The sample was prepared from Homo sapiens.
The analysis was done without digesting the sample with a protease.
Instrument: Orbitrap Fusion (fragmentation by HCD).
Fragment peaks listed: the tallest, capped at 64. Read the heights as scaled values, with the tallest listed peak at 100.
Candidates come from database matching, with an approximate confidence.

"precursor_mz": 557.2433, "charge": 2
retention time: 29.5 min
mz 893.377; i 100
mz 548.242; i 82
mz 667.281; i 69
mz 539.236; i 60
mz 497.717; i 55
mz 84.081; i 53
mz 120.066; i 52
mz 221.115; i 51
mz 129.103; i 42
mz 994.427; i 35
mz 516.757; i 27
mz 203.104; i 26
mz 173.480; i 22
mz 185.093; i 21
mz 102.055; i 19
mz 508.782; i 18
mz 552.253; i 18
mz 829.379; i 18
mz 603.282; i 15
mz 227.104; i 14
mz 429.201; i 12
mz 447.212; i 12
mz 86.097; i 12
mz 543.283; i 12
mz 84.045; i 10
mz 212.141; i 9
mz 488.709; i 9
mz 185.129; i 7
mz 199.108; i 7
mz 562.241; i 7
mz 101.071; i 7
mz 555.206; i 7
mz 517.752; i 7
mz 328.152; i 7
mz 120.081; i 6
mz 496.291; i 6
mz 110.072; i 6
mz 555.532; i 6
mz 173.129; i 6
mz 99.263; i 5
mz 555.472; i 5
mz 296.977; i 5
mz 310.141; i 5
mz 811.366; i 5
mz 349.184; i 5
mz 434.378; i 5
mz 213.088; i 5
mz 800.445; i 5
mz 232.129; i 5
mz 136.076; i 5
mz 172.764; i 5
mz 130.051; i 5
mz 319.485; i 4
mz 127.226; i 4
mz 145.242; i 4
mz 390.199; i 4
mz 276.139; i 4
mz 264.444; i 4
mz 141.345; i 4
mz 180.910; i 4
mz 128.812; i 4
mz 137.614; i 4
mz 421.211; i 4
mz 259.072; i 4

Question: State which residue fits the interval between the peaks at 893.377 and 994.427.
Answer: Measured gap 101.050 versus residue mass 101.048: a match to threonine (T).

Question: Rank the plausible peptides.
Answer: KM(+15.99)FEDPETT - firm, 99%

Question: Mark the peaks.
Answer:
  84.05 immonium E-H2O
  84.08 immonium K-NH3
  102.06 y1-H2O
  120.07 y1
  120.08 immonium F
  185.09 internal DP-CO
  199.11 internal PE-CO
  203.10 y2-H2O
  212.14 b2-CH4SO
  213.09 internal DP
  221.12 y2
  227.10 internal PE
  276.14 b2
  310.14 internal PET-H2O
  328.15 internal PET
  429.20 y4-H2O
  447.21 y4
  488.71 b8-H2O²⁺
  497.72 b8²⁺
  548.24 precursor-H2O²⁺
  552.25 b4
  562.24 y5
  603.28 b5-CH4SO
  667.28 b5
  829.38 b7-CH4SO
  893.38 b7
  994.43 b8

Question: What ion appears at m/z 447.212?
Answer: At m/z 447.212: y4, corresponding to the last 4 residues (PETT), charge 1+.